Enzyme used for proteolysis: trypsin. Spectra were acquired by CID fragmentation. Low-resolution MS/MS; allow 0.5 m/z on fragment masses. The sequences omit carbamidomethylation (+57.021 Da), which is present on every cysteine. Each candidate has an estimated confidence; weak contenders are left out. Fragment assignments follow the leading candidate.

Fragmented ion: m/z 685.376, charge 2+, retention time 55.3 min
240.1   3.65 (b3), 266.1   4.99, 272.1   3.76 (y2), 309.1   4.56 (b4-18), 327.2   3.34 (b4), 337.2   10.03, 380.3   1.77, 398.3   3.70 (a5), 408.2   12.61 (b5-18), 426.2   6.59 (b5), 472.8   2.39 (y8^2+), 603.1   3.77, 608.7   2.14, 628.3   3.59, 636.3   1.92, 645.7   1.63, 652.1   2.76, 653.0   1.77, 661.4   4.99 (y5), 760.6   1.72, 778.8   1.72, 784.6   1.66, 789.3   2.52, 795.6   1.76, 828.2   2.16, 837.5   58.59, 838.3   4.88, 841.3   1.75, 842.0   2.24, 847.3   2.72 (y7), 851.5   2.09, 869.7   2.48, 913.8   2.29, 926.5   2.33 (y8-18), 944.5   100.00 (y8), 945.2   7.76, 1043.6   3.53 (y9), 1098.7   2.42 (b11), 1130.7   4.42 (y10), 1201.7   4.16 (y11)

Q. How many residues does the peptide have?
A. A total of 13 residues.

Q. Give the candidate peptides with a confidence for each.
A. PAASVPSVFIEPR
ID confidence: secure

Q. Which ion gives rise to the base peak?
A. m/z 944.5 is assigned as y8, that is, the last 8 residues (PSVFIEPR), charge 1+.